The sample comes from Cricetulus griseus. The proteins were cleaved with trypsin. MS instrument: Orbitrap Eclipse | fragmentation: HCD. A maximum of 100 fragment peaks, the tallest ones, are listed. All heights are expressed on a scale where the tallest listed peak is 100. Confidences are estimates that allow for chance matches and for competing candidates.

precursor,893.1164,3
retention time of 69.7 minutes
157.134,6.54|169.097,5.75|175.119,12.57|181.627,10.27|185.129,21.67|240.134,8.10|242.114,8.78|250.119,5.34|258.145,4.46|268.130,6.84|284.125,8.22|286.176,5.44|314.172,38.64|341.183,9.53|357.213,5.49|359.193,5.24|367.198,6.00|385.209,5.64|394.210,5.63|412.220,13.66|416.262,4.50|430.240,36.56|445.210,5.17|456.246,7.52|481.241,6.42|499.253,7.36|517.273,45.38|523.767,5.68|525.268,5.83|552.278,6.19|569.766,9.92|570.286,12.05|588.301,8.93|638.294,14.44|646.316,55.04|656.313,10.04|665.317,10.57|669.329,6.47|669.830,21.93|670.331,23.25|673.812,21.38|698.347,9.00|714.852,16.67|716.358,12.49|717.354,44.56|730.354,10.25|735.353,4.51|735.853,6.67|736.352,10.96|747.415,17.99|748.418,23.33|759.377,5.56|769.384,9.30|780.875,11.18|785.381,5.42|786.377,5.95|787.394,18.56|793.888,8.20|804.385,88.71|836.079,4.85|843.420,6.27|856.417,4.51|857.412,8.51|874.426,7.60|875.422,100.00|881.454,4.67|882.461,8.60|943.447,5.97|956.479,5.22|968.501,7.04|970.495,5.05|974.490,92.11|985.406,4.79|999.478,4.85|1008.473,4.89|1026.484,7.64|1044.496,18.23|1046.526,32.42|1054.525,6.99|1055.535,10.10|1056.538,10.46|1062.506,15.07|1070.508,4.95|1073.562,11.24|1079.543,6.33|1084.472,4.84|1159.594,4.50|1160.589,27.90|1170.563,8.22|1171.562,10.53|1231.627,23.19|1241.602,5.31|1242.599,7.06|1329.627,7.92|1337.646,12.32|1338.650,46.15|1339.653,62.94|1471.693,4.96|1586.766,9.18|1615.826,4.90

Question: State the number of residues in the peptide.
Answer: 29 residues long.

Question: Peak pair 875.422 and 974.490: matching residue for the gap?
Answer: The gap comes to 99.068. The residue that fits is valine (V), residue mass 99.068.

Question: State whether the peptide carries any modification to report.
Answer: Negative.

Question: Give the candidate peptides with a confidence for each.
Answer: GTTVASAQASSTPTSVASVVASAESPASR, 0.98

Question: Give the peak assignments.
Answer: y1 = 175.119, y4 = 430.240, y5 = 517.273, y6 = 646.316, y7 = 717.354, y8 = 804.385, y9 = 875.422, y10 = 974.490, y11 = 1073.562, y12 = 1160.589, y13 = 1231.627, y17 = 1615.826, b4 = 359.193, b7 = 588.301, b8 = 716.358, b9 = 787.394, b10 = 874.426, b12 = 1062.506, y8-H2O = 786.377, y10-H2O = 956.479, y11-NH3 = 1056.538, b3-H2O = 242.114, b4-H2O = 341.183, b5-H2O = 412.220, b6-H2O = 499.253, b7-H2O = 570.286, b8-H2O = 698.347, b9-H2O = 769.384, b10-H2O = 856.417, b11-H2O = 943.447, b12-H2O = 1044.496, b14-H2O = 1242.599, b15-H2O = 1329.627, b18-H2O = 1586.766, PA internal = 169.097, VAS-H2O internal = 240.134, VAS internal = 258.145, SVV internal = 286.176, VASV internal = 357.213, PTSV internal = 385.209, PTSVA internal = 456.246